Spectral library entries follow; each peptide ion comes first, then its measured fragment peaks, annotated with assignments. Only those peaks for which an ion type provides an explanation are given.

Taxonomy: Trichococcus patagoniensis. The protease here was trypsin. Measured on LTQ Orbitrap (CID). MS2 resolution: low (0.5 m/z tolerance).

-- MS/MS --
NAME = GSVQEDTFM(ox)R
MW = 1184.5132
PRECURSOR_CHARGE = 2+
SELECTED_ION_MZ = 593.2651
(225.92 24%) (b3-H2O)|(322.08 32%) (y2)|(471.66 31%) (y7²⁺)|(483.06 24%) (b5-H2O)|(570.29 44%) (y4)
(584.16 100%) (p-H2O²⁺)|(685.08 62%) (y5)|(814.05 36%) (y6)|(942.30 47%) (y7)
Reliability: secure

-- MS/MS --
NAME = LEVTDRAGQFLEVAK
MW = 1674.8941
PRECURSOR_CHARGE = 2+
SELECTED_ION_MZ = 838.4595
(317.18 10%) (y3)|(559.34 49%) (y5)|(560.24 15%) (y5 M+1)|(680.14 28%) (b12²⁺)|(706.05 21%) (y6)
(717.40 63%) (y13²⁺)|(785.46 15%) (b7)|(829.52 36%) (p-H2O²⁺)|(891.17 11%) (y8)|(962.44 15%) (y9)
(970.33 44%) (b9)|(1117.37 53%) (b10)|(1118.44 73%) (y10)|(1216.39 9%) (y11-NH3)|(1230.41 47%) (b11)
(1231.57 20%) (b11 M+1)|(1359.60 100%) (b12)|(1360.66 54%) (b12 M+1)|(1458.53 68%) (b13)|(1459.35 26%) (b13 M+1)
(1529.81 64%) (b14)|(1530.90 14%) (b14 M+1)
Reliability: secure